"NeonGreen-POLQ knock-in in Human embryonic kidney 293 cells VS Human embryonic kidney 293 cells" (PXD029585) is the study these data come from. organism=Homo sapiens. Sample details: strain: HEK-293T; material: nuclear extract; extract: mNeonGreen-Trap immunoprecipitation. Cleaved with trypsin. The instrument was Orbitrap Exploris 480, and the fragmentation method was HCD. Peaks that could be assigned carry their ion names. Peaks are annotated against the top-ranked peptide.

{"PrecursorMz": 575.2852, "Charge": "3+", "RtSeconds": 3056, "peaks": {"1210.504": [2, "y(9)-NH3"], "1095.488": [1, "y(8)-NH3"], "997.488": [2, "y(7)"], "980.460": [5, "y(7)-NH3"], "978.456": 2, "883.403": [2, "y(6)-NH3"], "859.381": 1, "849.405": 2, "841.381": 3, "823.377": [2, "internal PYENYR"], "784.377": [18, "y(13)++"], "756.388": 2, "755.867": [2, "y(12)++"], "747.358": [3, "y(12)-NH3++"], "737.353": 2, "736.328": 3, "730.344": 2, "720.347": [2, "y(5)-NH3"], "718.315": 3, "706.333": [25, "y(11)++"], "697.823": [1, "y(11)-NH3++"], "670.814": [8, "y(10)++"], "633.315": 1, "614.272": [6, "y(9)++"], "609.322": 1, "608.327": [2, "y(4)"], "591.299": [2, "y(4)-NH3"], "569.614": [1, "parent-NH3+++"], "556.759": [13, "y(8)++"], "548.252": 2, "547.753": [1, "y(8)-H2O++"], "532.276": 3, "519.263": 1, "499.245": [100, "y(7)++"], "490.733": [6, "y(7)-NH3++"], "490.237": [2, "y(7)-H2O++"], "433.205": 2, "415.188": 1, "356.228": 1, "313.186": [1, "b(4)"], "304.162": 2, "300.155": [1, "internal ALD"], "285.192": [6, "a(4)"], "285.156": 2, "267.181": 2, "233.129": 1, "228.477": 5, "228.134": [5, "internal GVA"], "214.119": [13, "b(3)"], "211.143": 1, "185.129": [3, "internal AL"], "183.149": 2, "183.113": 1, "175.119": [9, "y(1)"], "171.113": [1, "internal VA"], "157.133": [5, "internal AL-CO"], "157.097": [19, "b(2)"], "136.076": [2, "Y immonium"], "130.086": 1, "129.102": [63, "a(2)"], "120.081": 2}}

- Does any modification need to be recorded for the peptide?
  Nope.

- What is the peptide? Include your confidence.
  GVGVALDDPYENYRR
Confidence in the match: firm, 99%
Next best: none

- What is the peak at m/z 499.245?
  Peak at m/z 499.245, assigned y(7)++: the last 7 residues (PYENYRR), charge 2+.

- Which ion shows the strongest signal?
  m/z 499.245, ion y(7)++, the last 7 residues (PYENYRR), charge 2+.